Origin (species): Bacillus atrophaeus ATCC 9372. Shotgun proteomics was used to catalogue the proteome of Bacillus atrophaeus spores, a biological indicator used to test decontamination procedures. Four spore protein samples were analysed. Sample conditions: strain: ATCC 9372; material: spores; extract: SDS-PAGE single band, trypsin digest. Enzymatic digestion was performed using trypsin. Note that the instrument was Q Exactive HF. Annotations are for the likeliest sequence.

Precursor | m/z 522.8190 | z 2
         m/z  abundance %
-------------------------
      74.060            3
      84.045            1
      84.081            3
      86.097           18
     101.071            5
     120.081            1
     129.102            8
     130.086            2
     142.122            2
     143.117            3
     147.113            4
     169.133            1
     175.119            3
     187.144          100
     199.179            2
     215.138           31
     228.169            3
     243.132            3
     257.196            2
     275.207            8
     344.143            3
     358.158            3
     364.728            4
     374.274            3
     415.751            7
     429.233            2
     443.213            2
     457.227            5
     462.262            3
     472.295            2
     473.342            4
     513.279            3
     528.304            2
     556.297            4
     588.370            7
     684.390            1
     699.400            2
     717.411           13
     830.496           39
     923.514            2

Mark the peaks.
[(74.060, "a1"), (84.045, "Imm-E-H2O"), (84.081, "Imm-K-NH3"), (86.097, "Imm-L/I"), (129.102, "y1-H2O"), (130.086, "y1-NH3"), (147.113, "y1"), (187.144, "a2"), (215.138, "b2"), (228.169, "internal VK"), (243.132, "internal IE"), (257.196, "y2-H2O"), (275.207, "y2"), (344.143, "internal EDV"), (358.158, "internal IED"), (374.274, "y3"), (415.751, "y7 2+"), (443.213, "internal EDVV"), (457.227, "internal IEDV"), (472.295, "y8 2+"), (473.342, "y4"), (588.370, "y5"), (699.400, "y6-H2O"), (717.411, "y6"), (830.496, "y7")]

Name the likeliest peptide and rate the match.
TIIEDVVKK
Confidence: 0.99
Other possibilities: none close

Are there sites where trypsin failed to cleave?
1 in total, after K8.

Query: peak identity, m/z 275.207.
It is y2 at m/z 275.207: the last 2 residues (KK), charge 1+.